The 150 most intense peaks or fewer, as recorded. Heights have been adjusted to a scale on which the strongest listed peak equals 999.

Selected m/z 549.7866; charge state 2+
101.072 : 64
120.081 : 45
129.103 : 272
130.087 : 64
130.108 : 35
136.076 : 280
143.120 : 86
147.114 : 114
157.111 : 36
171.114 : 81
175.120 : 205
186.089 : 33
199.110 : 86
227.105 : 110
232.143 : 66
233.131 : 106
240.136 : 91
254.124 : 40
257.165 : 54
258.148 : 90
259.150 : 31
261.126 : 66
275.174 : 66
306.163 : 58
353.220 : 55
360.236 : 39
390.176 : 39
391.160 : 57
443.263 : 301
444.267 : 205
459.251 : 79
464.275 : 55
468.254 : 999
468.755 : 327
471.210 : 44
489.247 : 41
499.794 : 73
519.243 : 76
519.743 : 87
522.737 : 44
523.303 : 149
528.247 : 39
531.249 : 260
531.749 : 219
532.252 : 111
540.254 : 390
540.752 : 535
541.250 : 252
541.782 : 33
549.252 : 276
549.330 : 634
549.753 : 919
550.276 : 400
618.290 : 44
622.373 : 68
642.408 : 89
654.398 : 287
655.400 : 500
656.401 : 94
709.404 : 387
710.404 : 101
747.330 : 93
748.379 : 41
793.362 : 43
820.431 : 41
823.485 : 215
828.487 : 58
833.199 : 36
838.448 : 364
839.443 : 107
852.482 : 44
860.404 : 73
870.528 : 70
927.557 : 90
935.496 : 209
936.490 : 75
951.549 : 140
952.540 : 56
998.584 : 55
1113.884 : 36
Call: YPESVYGKR
Confidence in the match: 99%
Share of listed intensity explained: 28% | Bonds covered: 7 of 8 | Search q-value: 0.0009 | Peptide ends: one end was not made by the enzyme | Order not fixed by the main ion series: G7-K8
What each peak is:
136.08 → imm(Y)
157.11 → y1-H2O
175.12 → y1
233.13 → a2
261.13 → b2
360.24 → y3
459.25 → y8-H2O^2
468.25 → y8^2
468.76 → y8^2 M+1
523.30 → y4
622.37 → y5
709.40 → y6
710.40 → y6 M+1
820.43 → y7-H2O
838.45 → y7
935.50 → y8

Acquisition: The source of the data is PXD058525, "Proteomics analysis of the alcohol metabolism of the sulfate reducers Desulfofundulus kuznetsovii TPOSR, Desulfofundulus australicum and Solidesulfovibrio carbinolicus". The sample: material: cells; genotype: wild type; treatment: electron donor: ethanol; dose: 20 mM; medium: sulfate basal medium with cobalt and vitamin B12; time: mid-exponential phase. The protein sample was treated with trypsin for digestion. Fragmentation: HCD; instrument: Orbitrap Exploris 480.